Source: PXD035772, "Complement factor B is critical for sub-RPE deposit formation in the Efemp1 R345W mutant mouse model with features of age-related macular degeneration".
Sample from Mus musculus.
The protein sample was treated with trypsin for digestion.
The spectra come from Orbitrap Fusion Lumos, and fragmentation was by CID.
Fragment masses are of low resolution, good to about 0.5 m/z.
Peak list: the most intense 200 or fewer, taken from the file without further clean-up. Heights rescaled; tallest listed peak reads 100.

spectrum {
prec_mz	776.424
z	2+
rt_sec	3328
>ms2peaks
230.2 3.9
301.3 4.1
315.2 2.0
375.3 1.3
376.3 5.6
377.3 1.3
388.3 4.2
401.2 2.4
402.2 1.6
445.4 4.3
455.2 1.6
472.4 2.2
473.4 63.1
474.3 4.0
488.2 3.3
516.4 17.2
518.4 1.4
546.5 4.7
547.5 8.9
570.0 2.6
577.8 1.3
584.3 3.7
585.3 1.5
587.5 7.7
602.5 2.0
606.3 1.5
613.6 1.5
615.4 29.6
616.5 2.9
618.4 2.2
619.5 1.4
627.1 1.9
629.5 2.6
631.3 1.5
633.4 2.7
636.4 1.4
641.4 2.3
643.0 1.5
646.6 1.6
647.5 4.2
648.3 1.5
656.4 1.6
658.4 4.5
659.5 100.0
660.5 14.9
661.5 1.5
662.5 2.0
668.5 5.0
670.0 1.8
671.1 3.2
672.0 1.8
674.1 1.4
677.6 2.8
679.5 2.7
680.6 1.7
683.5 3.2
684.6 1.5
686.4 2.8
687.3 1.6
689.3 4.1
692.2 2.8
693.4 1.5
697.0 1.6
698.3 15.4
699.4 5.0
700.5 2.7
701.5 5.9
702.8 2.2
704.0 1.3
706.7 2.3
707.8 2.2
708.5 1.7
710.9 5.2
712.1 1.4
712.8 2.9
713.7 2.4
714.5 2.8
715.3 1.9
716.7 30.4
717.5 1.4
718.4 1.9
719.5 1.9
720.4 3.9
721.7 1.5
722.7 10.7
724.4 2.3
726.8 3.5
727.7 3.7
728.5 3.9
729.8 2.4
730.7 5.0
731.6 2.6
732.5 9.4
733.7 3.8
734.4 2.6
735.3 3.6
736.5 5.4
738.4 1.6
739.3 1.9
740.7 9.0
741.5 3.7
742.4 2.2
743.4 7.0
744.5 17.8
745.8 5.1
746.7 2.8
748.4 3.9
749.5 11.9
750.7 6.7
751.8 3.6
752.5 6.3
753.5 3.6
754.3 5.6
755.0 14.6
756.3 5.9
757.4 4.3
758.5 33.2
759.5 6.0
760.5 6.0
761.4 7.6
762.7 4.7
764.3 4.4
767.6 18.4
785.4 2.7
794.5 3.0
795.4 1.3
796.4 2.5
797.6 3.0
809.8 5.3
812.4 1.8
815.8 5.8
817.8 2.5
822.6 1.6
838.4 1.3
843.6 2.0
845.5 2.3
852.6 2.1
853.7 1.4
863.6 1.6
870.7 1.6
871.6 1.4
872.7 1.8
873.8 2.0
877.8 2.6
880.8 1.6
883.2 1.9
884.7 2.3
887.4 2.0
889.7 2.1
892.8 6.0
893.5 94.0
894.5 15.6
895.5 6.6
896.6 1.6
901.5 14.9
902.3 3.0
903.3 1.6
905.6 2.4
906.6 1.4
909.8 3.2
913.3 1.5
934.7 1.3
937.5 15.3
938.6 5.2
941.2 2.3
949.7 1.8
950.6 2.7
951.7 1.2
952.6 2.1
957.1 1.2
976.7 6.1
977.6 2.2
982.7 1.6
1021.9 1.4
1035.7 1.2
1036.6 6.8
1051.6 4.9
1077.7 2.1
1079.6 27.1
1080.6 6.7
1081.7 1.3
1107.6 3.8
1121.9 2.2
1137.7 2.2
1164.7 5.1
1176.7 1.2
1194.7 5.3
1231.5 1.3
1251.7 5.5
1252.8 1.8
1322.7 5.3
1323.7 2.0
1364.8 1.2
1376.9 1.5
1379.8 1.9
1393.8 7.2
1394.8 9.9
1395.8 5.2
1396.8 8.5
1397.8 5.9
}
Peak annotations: 376.3 -> y1 +K[TMT6plex], 473.4 -> y2 +P, 602.5 -> y3 +E, 659.5 -> y4 +G, 937.5 -> y6 +YN[Deamidated], 1036.6 -> y7 +V, 1107.6 -> y8 +A, 1164.7 -> y9 +G, 1251.7 -> y10 +S, 301.3 -> b1 +[TMT6plex]-A, 388.3 -> b2 +S, 445.4 -> b3 +G, 516.4 -> b4 +A, 615.4 -> b5 +V, 893.5 -> b7 +YN[Deamidated], 950.6 -> b8 +G, 1079.6 -> b9 +E, 760.5 -> b6-H2O, 767.6 -> p-H2O^2, 377.3 -> y1 13C, 474.3 -> y2 13C, 616.5 -> b5 13C, 660.5 -> y4 13C, 894.5 -> b7 13C, 938.6 -> y6 13C, 951.7 -> b8 13C, 1080.6 -> b9 13C, 1252.8 -> y10 13C
Match: [TMT6plex]-ASGAVYN[Deamidated]GEPK[TMT6plex]
Estimated confidence: very strong, 99%
Also possible: none in contention
Elemental formula: C63[13C]8H112N14[15N]2O22
Calculated monoisotopic mass: 1550.8346 Da
Intensity explained: 42%
Bonds covered: 9 of 10
Protein match: Sphingosine-1-phosphate lyase 1 (Sgpl1, Q8R0X7)
Location: 145-155
Residues whose order the peaks leave open: Y6-N7